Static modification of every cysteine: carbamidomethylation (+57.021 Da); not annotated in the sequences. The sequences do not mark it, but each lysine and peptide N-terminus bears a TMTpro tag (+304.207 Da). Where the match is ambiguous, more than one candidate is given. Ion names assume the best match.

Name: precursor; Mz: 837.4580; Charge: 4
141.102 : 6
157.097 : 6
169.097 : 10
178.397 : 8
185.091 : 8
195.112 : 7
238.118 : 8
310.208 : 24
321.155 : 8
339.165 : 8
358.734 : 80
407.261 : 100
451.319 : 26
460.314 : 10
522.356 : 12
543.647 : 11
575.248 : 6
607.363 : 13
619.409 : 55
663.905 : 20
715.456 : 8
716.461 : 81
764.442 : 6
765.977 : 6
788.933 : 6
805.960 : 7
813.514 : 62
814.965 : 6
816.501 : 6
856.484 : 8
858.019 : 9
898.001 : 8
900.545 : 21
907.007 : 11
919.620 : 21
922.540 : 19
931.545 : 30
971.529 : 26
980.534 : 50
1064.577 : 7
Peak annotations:
mz,ion
451.319,y(1)
522.356,y(2)
619.409,y(3)
310.208,y(3) 2+
716.461,y(4)
358.734,y(4) 2+
813.514,y(5)
407.261,y(5) 2+
900.545,y(6)
607.363,b(5) 2+
663.905,b(6) 2+
764.442,b(8) 2+
814.965,b(9) 2+
980.534,b(12) 2+
1064.577,b(14) 2+
919.620,b(3)-H3PO4
460.314,b(3)-H3PO4 2+
715.456,b(8)-H3PO4 2+
765.977,b(9)-H3PO4 2+
805.960,b(9)-H2O 2+
816.501,b(10)-H3PO4 2+
856.484,b(10)-H2O 2+
907.007,b(11)-H2O 2+
931.545,b(12)-H3PO4 2+
971.529,b(12)-H2O 2+
141.102,int PA-CO
157.097,int SP-CO
169.097,int PA
185.091,int SP
195.112,int PP
575.248,int PASTMS
Candidates, best first: {"LKS(ph)PVLSNTTTEPASTMSPPPAK": "99%"}
Mods: phosphorylation on S3
Elemental formula: C126[13C]21H248N29[15N]6O47PS
Calculated mass: 3345.8077 Da
Mass error: -1.4 ppm
Explained intensity: 90%
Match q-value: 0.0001
Source protein: Ubiquitin carboxyl-terminal hydrolase 36 (USP36, Q9P275)
Residues: 665-687
Protein's organism: Homo sapiens
Residues whose order the peaks leave open: L1-V5, S7-N8, T10-E12, P13-A14, S15-M17

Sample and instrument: Taxonomy: Homo sapiens. Conditions of this sample: extract: phosphopeptide enrichment (Fe-NTA). The proteins had been digested by trypsin. Instrument: Orbitrap Fusion Lumos, HCD.